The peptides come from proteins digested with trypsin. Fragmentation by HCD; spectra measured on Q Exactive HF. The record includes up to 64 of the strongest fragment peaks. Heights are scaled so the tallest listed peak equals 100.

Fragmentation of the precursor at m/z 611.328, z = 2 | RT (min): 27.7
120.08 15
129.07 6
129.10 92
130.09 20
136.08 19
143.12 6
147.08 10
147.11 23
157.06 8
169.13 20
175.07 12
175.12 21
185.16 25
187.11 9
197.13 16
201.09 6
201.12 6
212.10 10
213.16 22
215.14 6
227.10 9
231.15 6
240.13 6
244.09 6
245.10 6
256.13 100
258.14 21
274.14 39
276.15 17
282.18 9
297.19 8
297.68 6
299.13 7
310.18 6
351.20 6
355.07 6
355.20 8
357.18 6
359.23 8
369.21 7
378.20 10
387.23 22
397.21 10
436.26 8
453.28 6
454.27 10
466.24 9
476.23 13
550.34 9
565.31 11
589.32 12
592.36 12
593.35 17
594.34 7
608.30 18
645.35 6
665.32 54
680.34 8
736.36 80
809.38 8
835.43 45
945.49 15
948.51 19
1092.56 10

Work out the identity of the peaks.
147.11: y1 | 310.18: y2 | 397.21: y3 | 608.30: y5 | 665.32: y6 | 736.36: y7 | 835.43: y8 | 948.51: y9 | 175.07: b2 | 274.14: b3 | 387.23: b4 | 129.10: y1-H2O | 130.09: y1-NH3 | 157.06: b2-H2O | 256.13: b3-H2O | 369.21: b4-H2O | 147.08: a2 | 359.23: a4 | 129.07: int. AG | 185.16: int. VL-CO | 187.11: int. SV | 212.10: int. PN | 213.16: int. VL | 299.13: int. PNS | 136.08: imm(Y)

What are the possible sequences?
SSVLVAGPNSYK, 99%